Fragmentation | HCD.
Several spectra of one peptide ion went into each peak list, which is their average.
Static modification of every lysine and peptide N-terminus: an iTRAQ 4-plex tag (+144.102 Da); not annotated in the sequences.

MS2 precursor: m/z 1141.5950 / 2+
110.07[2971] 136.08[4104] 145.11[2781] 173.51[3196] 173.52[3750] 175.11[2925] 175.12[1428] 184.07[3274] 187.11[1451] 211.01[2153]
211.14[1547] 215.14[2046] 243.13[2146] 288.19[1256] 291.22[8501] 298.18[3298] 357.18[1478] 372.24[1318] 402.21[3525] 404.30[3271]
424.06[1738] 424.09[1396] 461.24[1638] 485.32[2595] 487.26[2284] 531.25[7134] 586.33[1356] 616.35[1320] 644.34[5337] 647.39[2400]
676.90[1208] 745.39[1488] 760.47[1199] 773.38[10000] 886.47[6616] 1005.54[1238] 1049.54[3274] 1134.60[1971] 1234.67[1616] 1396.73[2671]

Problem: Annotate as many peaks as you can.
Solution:
136.08  Y immonium
145.11  whole tag
215.14  int. EL-CO
243.13  int. EL
291.22  y1
357.18  int. LNE
402.21  b3
404.30  y2
531.25  b4
616.35  a5
644.34  b5
647.39  y4
745.39  a6
760.47  y5
773.38  b6
886.47  b7
1049.54  b8
1134.60  y8
1396.73  y10

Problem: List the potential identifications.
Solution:
- AGEELEIYVENMLNELK: 99%

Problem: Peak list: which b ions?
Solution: b3, b4, b5, b6, b7 and b8.

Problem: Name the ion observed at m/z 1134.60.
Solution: The ion y8 gives the peak at m/z 1134.60; it corresponds to the last 8 residues (ENMLNELK), charge 1+.